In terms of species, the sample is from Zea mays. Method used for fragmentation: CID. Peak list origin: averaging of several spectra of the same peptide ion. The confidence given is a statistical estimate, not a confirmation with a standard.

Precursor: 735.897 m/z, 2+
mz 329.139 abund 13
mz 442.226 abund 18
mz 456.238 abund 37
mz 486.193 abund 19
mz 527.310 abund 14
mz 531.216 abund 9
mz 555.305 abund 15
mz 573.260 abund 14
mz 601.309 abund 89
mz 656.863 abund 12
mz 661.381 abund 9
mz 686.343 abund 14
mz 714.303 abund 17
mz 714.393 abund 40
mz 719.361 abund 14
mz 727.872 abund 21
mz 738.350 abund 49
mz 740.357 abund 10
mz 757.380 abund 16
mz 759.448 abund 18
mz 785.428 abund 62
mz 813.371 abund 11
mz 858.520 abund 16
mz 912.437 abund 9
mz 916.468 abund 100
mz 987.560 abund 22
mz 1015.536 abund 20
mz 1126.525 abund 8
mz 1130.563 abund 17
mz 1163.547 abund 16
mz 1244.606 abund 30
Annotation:
y5	601.309
y6	714.393
y7	785.428
y8	916.468
y9	1015.536
y10	1130.563
y11	1244.606
b4	456.238
b5	555.305
b6	686.343
b7	757.380
b7-NH3	740.357
a5	527.310
int(NDV)	329.139
int(INDV)	442.226
Match: LINDVMALPEDLK - 99%
Theoretical neutral mass: 1469.7800 Da
Backbone bonds with an ion: 7 of 12